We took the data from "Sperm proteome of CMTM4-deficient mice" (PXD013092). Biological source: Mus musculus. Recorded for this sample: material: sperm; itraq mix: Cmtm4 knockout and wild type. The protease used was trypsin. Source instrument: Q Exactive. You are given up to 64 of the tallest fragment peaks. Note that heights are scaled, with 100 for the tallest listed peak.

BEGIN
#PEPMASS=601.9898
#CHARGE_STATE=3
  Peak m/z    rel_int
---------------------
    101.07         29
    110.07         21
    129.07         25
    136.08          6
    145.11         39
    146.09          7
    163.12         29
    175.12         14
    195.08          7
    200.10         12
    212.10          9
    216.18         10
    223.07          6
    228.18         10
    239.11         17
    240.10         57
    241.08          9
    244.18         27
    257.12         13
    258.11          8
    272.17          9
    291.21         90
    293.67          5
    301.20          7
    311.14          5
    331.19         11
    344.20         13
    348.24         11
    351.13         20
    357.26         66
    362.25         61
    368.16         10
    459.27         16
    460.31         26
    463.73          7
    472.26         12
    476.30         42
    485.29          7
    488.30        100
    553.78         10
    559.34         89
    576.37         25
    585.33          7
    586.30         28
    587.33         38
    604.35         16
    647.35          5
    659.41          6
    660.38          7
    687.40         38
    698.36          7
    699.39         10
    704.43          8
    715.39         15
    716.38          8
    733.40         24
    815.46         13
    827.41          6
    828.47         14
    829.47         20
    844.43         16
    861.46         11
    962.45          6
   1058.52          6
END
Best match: [+144.1021]-VLMAQQQQEQNAK[+144.1021] - confident
Mods: an iTRAQ 4-plex tag on the N-terminus and an iTRAQ 4-plex tag on K13 | Formula: C70[13C]6H130N22[15N]2O24S | Calculated mass: 1802.9553 Da | Precursor error: -4.3 ppm | Explained intensity: 66% | Bonds covered: 12 of 12 | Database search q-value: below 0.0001 | Neutral mass: 1802.948 Da | Stretches of unproven order: none
Fragment assignments: 291.21: y1, 362.25: y2, 476.30: y3, 604.35: y4, 733.40: y5, 861.46: y6, 244.18: b1, 357.26: b2, 488.30: b3, 559.34: b4, 687.40: b5, 815.46: b6, 459.27: y3-17, 587.33: y4-17, 715.39: y5-18, 844.43: y6-17, 216.18: a1, 460.31: a3, 659.41: a5, 200.10: int. AQ, 240.10: int. QE-18, 257.12: int. QQ, 258.11: int. QE, 101.07: imm. Q, 145.11: intact tag